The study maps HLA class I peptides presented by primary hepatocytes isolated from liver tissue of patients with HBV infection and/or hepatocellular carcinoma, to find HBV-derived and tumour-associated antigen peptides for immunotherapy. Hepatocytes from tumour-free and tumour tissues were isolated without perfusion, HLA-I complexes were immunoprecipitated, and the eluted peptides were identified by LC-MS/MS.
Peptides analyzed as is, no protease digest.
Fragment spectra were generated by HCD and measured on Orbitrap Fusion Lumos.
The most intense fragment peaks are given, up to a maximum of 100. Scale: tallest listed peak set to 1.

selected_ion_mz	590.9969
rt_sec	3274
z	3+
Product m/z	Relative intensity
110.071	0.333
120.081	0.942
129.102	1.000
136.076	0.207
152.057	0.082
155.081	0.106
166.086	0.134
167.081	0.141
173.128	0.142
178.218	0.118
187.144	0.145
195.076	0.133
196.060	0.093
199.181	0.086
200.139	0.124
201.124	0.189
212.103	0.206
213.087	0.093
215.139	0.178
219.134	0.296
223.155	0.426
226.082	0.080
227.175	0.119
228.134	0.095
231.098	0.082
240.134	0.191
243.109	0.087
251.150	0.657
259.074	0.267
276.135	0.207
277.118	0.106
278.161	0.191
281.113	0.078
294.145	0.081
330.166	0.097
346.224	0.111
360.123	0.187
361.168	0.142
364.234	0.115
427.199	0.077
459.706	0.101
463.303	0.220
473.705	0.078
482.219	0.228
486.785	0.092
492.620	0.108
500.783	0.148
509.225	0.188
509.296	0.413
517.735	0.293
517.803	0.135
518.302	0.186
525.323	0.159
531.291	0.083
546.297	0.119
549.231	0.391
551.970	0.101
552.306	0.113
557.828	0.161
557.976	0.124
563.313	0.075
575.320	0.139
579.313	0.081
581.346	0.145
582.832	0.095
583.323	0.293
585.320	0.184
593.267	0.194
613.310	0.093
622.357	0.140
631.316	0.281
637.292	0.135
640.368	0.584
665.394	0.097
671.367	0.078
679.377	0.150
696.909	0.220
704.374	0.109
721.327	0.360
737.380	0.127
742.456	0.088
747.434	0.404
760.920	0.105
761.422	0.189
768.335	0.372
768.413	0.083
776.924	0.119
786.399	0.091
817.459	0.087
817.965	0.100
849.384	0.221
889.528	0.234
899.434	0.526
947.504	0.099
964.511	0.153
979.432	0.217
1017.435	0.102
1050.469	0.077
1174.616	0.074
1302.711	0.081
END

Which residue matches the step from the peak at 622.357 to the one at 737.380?
The gap equals 115.023 and corresponds to aspartate (D), which has a residue mass of 115.027.

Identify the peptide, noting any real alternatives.
#1 HLLVESKNLDFQKTV (confident, 99%)

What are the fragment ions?
imm. F at 120.081, b2 at 251.150, a2 at 223.155, b9-NH3(2+) at 509.296, imm. H at 110.071, y2 at 219.134, b4 at 463.303, y13(2+) iso1 at 761.422, y2-H2O at 201.124, p-NH3(3+) at 585.320, y8 at 964.511, b6 at 679.377, y5 at 622.357, b10(2+) at 575.320, b9(2+) at 517.803, y6 at 737.380, b13(2+) at 776.924, b3 at 364.234, b3-H2O at 346.224, y12(2+) at 704.374, y13(2+) at 760.920, y14(2+) iso1 at 817.965, y14(2+) at 817.459, b13-NH3(2+) at 768.413

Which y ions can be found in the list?
y2, y5, y6, y8, y12, y13 and y14.

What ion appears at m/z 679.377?
The m/z 679.377 peak is b6, meaning the first 6 residues (HLLVES), charge 1+.